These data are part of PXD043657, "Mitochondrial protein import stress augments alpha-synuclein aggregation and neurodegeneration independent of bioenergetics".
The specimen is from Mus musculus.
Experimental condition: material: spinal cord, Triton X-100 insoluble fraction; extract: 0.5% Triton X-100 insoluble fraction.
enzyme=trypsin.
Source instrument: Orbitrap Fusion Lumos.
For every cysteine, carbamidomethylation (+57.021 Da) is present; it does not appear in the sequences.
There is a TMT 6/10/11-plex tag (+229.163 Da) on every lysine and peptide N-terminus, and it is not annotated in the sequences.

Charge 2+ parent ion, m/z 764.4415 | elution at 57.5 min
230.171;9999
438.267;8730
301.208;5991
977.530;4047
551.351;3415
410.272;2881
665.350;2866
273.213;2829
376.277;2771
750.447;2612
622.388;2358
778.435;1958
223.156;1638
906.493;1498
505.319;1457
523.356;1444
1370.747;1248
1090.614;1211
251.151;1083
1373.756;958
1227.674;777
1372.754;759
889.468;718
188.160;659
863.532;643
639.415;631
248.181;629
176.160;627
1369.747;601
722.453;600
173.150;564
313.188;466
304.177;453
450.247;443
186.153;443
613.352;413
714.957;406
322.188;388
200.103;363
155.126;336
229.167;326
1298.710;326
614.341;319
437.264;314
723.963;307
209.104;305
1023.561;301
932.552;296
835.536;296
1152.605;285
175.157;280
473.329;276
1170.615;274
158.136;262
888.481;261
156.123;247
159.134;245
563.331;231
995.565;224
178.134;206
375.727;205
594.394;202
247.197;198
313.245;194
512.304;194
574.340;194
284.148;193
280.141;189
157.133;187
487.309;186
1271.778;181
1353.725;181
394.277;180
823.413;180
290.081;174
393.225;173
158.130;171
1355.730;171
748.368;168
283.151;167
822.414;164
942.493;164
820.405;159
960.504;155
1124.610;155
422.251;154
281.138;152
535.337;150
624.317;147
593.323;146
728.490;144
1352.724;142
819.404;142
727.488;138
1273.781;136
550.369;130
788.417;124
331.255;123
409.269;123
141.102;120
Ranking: {"AHIAQLCEK": "99%"}
PTMs: only the fixed ones
Chemical formula: C61[13C]8H116N16[15N]2O18S
Calculated mass: 1526.8645 Da
Share of listed intensity explained: 78%
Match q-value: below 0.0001
Order not fixed by the main ion series: none
Fragment annotation: int AQ (200.103), int HI-CO (223.156), cleaved tag (230.171), int HI (251.151), a1 (273.213), int CE (290.081), b1 (301.208), int IAQ (313.188), int HIA (322.188), b5 2+ (375.727), y1 (376.277), a2 (410.272), b2 (438.267), int HIAQ (450.247), y2-H2O (487.309), y2 (505.319), a3 (523.356), b3 (551.351), a4 (594.394), y8 2+ (614.341), b4 (622.388), y3 (665.350), a5 (722.453), b5 (750.447), y4 (778.435), a6 (835.536), b6 (863.532), y5-H2O (888.481), y5-NH3 (889.468), y5 (906.493), y6-NH3 (960.504), y6 (977.530), a7 (995.565), b7 (1023.561), y7 (1090.614), a8 (1124.610), b8 (1152.605), y8 (1227.674)